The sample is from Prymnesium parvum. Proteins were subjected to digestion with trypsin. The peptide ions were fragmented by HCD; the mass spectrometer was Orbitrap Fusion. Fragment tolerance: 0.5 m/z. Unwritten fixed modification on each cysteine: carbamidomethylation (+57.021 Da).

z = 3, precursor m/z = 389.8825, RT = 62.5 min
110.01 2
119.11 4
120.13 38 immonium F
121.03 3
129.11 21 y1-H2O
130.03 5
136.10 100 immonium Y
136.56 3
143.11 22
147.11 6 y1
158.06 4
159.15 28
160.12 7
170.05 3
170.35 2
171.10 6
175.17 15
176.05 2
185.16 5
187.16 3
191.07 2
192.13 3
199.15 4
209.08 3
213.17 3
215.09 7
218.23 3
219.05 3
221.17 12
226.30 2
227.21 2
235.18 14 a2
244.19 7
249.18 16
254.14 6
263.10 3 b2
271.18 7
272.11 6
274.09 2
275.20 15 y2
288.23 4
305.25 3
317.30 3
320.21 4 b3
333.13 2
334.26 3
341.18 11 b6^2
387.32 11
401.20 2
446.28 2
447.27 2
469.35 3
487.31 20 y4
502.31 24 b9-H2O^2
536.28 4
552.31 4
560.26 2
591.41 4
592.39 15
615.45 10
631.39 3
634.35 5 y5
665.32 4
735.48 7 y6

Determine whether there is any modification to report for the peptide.
No, none.

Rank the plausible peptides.
1. VYGITFPDKK [firm, 99%]

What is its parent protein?
Probable threonine--tRNA ligase, cytoplasmic (AB1Y20_004623, A0AB34IZL9), residues 335 to 344.

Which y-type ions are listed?
y1, y2, y4, y5 and y6.